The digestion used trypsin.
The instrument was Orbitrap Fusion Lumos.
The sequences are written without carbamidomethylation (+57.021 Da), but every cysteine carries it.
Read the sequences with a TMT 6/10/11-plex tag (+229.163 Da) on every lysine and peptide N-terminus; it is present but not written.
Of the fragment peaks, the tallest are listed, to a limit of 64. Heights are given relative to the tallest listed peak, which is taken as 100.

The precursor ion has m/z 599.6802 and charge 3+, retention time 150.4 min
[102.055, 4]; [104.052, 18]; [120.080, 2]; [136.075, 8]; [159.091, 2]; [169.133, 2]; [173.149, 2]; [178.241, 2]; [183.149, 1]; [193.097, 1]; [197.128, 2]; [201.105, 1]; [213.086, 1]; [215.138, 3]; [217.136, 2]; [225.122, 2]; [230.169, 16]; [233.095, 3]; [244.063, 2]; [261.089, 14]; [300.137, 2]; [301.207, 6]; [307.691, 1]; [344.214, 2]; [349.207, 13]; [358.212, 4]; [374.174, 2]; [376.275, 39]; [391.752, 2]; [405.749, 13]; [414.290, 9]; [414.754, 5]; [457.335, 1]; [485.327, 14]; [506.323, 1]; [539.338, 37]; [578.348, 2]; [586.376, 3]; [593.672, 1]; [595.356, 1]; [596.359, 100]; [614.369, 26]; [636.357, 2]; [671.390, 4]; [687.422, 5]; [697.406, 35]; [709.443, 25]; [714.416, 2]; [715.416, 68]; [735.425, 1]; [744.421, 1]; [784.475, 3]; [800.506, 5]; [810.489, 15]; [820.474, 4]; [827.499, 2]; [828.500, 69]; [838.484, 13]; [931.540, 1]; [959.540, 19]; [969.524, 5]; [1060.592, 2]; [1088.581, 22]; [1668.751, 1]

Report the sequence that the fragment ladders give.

Precursor (3+) at m/z 599.6802: neutral mass 1796.019 Da.

y ions, from the C-terminus, starting at water plus a proton (19.018):
y1 376.275: +357.257 = K(+229.16)
y2 539.338: +163.063 = Y
y3 596.359: +57.021 = G
y4 709.443: +113.084 = L/I
y5 838.484: +129.041 = E
y6 969.524: +131.040 = M
MH+ - last y ion: 827.50 = a gap, not read here

The b ions, taken from the N-terminus, build up from a proton (1.007):
b1 301.207: +300.200 = A with the terminal +229.16
b2 414.290: +113.083 = L/I
b3 485.327: +71.037 = A
b4 614.369: +129.042 = E
b5 715.416: +101.047 = T
b6 828.500: +113.084 = L/I
b7 959.540: +131.040 = M
b8 1088.581: +129.041 = E

ALAETLMELGYK matches; calculated mass 1796.016 Da. The masses do not tell L from I, so that choice is not read from the ladders.

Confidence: 99%
Fragment annotation: 102.055: Imm-E | 104.052: Imm-M | 136.075: Imm-Y | 197.128: internal TL-H2O | 215.138: internal TL | 230.169: whole tag | 233.095: internal ME-CO | 261.089: internal ME | 301.207: b(1) | 374.174: internal LME | 376.275: y(1) | 414.290: b(2) | 457.335: a(3) | 485.327: b(3) | 539.338: y(2) | 578.348: y(3)-H2O | 586.376: a(4) | 593.672: p-H2O+++ | 596.359: y(3) | 614.369: b(4) | 687.422: a(5) | 697.406: b(5)-H2O | 709.443: y(4) | 715.416: b(5) | 800.506: a(6) | 810.489: b(6)-H2O | 820.474: y(5)-H2O | 828.500: b(6) | 838.484: y(5) | 931.540: a(7) | 959.540: b(7) | 969.524: y(6) | 1060.592: a(8) | 1088.581: b(8)